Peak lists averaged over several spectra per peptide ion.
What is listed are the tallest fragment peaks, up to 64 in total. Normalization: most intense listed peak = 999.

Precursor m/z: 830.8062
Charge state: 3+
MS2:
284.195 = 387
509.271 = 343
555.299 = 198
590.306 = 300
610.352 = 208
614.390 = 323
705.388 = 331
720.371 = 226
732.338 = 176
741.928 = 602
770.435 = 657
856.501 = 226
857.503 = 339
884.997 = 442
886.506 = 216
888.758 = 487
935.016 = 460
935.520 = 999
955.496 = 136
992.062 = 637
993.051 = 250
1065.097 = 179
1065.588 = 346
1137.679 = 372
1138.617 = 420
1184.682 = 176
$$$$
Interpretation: TIFFLTDLGTLMPLAIELTRPK 90%
Molecular formula: C117H192N26O31S
What each peak is: 509.271 b4 | 614.390 y5 | 705.388 b6-H2O | 741.928 y13(2+) | 770.435 y14(2+) | 856.501 y7 | 935.016 y17(2+) | 935.520 y17(2+) iso1 | 1065.097 y19(2+) | 1065.588 y19(2+) iso1 | 1137.679 y10 | 1138.617 y20(2+)

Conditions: The sample comes from Zea mays. Fragmentation was carried out by CID.